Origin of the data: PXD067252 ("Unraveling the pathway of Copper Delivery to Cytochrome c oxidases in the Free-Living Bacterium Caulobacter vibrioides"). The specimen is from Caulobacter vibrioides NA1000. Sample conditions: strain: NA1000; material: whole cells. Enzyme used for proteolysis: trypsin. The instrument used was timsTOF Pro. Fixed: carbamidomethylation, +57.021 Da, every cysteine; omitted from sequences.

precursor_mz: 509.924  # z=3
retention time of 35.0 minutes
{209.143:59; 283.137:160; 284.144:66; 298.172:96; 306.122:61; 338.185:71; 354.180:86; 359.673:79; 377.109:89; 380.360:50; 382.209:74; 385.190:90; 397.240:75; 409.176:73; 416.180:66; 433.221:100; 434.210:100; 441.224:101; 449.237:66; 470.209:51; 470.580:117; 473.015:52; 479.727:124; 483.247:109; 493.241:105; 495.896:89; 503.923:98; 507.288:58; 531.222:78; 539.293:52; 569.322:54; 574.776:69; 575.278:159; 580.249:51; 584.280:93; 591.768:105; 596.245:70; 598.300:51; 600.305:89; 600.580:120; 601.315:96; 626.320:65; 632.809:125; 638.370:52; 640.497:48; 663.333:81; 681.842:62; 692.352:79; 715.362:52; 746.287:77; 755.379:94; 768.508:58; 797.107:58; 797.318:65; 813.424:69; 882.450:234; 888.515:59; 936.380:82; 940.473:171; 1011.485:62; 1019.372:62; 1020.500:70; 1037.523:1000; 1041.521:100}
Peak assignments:
755.379,b8
940.473,b10
1037.523,b11
1020.500,b11-NH3
503.923,precursor-H2O 3+
382.209,internal VQGP
What it could be:
- GGGWAQVVQGPSAGTR: 0.30
- PEEPSGRWGEAGKK: 0.25
The evidence is split between these peptides.